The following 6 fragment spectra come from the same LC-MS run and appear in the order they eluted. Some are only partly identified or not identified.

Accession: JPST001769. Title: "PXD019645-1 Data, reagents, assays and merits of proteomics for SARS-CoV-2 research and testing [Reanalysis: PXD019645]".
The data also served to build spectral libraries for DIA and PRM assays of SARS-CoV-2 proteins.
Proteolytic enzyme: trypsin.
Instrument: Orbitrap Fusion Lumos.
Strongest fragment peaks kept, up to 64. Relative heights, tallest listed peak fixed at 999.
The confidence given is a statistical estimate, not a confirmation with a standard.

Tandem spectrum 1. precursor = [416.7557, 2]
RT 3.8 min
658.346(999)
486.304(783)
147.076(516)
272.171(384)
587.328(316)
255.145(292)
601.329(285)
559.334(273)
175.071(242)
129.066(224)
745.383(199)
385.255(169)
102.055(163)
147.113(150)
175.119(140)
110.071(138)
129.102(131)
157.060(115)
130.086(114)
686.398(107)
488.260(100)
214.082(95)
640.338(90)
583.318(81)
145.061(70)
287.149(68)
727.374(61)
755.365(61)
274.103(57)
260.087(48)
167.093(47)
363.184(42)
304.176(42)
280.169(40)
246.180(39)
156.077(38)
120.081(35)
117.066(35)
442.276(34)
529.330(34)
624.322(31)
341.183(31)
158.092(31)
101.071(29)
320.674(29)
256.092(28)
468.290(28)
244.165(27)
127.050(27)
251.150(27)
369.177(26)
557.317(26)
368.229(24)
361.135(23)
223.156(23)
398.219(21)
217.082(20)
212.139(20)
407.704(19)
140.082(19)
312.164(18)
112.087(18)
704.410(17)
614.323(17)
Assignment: no peptide assigned

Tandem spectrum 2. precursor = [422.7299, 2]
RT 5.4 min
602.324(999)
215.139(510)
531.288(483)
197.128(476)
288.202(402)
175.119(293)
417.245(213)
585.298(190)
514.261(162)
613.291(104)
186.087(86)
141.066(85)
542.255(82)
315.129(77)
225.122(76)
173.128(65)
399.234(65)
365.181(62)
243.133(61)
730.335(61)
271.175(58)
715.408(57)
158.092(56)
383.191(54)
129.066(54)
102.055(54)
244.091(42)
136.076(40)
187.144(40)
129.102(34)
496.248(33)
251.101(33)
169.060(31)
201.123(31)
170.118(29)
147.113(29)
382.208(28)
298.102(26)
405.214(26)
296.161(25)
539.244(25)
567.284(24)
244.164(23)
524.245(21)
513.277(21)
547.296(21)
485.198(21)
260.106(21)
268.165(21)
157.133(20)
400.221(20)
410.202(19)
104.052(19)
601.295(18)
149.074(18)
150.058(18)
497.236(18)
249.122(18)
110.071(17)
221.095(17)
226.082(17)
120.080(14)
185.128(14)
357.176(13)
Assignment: ELANEIR
Assignment confidence: strong, 85%
Next best: ELANELR, very weak, 15%
Identified fragments for the leading candidate: {"a1+": 102.06, "internal LA-CO": 157.13, "y1-NH3+": 158.09, "y1+": 175.12, "internal LA": 185.13, "internal AN": 186.09, "a2+": 215.14, "b2-H2O+": 225.12, "internal NE-H2O": 226.08, "b2+": 243.13, "internal NE": 244.09, "y2-NH3+": 271.18, "y2+": 288.20, "b3-H2O+": 296.16, "internal ANE": 315.13, "internal NEI": 357.18, "y3-H2O+": 399.23, "y3-NH3+": 400.22, "b4-H2O+": 410.20, "y3+": 417.25, "y4-H2O+": 513.28, "y4-NH3+": 514.26, "y4+": 531.29, "b5-H2O+": 539.24, "y5-NH3+": 585.30, "y5+": 602.32, "y6+": 715.41}

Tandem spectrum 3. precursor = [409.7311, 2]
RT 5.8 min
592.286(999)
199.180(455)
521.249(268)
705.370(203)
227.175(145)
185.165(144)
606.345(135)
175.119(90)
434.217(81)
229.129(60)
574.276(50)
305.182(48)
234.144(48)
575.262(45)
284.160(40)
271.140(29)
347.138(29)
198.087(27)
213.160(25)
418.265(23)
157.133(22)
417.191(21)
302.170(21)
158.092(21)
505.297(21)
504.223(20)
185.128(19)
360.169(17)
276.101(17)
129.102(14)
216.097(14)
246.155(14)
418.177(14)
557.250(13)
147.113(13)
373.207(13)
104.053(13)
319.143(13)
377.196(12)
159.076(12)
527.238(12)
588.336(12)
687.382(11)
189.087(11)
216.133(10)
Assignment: LLGASMAR
Assignment confidence: weak, 60%
Next best: LLAGSMAR, very weak, 20%; anything else, very weak, 20%
Identified fragments for the leading candidate: {"imm. M": 104.05, "y1-NH3+": 158.09, "internal AS": 159.08, "y1+": 175.12, "internal GAS-H2O": 198.09, "a2+": 199.18, "internal GAS": 216.10, "b2+": 227.18, "y2-NH3+": 229.13, "y2+": 246.16, "internal GASM": 347.14, "y3-NH3+": 360.17, "y3+": 377.20, "y6-H2O+": 574.28, "y6-NH3+": 575.26, "y6+": 592.29, "y7+": 705.37}

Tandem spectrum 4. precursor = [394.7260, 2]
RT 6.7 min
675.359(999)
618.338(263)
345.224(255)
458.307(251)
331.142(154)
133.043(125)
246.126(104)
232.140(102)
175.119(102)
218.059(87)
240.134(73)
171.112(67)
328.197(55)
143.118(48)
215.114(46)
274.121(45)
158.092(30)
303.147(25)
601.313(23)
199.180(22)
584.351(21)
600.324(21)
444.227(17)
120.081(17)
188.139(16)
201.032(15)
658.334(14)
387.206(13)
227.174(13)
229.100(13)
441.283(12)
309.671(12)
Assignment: GLC(cam)LAVR
Assignment confidence: weak, 50%
Next best: anything else, weak, 50%
Identified fragments: {"imm. C(cam)": 133.04, "a2+": 143.12, "y1-NH3+": 158.09, "b2+": 171.11, "y1+": 175.12, "internal LC(cam)-CO": 246.13, "internal LC(cam)": 274.12, "a3+": 303.15, "y5++": 309.67, "y3-NH3+": 328.20, "b3+": 331.14, "y3+": 345.22, "internal LC(cam)L": 387.21, "y4-NH3+": 441.28, "b4+": 444.23, "y4+": 458.31, "y5-NH3+": 601.31, "y5+": 618.34}

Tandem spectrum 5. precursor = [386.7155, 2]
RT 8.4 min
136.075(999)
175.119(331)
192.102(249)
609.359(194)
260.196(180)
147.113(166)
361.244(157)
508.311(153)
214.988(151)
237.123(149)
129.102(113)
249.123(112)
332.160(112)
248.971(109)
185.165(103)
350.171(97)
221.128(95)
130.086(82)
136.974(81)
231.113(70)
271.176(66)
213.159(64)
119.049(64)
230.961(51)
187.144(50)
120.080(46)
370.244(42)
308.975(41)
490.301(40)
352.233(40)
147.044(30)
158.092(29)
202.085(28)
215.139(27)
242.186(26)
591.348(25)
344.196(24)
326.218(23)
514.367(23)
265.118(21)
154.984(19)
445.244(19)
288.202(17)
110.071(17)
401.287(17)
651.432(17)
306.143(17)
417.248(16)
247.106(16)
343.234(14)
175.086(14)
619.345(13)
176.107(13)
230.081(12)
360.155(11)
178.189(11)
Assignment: no confident match

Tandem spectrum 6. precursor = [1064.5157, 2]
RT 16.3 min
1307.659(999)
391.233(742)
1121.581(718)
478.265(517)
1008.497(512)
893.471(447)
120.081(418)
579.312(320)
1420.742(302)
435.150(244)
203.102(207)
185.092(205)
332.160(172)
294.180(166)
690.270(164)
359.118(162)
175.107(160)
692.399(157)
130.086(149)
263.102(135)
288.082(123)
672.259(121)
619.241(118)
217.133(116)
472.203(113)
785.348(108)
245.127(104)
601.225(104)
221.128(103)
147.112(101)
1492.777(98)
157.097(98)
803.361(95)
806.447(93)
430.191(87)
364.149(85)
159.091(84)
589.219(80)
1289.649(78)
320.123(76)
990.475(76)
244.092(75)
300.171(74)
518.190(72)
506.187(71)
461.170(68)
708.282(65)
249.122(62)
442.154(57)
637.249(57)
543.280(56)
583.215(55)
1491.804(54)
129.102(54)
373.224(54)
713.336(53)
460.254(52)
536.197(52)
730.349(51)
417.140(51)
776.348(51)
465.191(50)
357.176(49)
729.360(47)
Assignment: unidentified